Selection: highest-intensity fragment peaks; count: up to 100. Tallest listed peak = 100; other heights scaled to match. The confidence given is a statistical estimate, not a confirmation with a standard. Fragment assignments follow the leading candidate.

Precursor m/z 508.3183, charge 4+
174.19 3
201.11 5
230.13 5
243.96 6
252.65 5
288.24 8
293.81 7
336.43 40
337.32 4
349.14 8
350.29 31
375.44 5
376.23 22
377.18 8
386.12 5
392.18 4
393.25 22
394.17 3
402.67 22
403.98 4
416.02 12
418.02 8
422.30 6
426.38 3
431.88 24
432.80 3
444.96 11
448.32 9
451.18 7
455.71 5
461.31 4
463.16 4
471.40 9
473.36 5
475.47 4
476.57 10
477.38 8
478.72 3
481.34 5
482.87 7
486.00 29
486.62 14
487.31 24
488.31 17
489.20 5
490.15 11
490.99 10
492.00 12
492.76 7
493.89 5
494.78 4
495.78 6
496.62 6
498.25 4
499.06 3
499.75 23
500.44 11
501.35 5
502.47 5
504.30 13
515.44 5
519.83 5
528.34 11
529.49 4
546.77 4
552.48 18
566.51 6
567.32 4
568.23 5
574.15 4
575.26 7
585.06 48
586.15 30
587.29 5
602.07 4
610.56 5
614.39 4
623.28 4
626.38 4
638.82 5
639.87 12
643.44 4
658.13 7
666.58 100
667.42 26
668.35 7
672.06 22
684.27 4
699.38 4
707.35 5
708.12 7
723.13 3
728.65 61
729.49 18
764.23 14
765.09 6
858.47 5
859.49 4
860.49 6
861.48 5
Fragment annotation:
350.29 → b4^2
376.23 → y1
377.18 → y1 M+1
431.88 → b5^2
444.96 → y9^3
471.40 → b2
487.31 → y2-NH3
504.30 → y2
528.34 → y7^2
552.48 → b12^3
575.26 → y3
585.06 → y8^2
639.87 → y12^3
666.58 → y9^2
672.06 → b9^2
699.38 → b4
728.65 → b10^2
764.23 → b11^2
Putative peptide: LK[+229.1629]DLYIRPNIAQK[+229.1629]
Probability: 99%
Elemental formula: C88[13C]8H162N22[15N]2O23; Calculated monoisotopic mass: 2029.2454 Da; Precursor error: -0.6 ppm; Backbone bonds with an ion: 9 of 12; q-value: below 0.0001; From protein: FACT complex subunit SPT16 (SUPT16H, Q9Y5B9); Residues: 662-674; Precursor neutral mass: 2029.244 Da; Stretches of unproven order: D3-L4, R7-N9

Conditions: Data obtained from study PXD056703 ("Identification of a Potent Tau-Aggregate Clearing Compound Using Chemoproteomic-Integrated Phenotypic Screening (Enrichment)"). In terms of species, the sample is from Homo sapiens. Live SH-SY5Y cells treated with probe (5 µM) ± competitor (25 µM) 30 min; lysis, CuAAC click to biotin-azide, MeOH/CHCl3 precipitation, reduction/alkylation, streptavidin enrichment, on-bead trypsin digestion, TMT labelling, fractionation; Orbitrap Fusion Lumos. Cleaved with trypsin. Setup: Orbitrap Fusion Lumos, CID. MS2 resolution: low (0.5 m/z tolerance).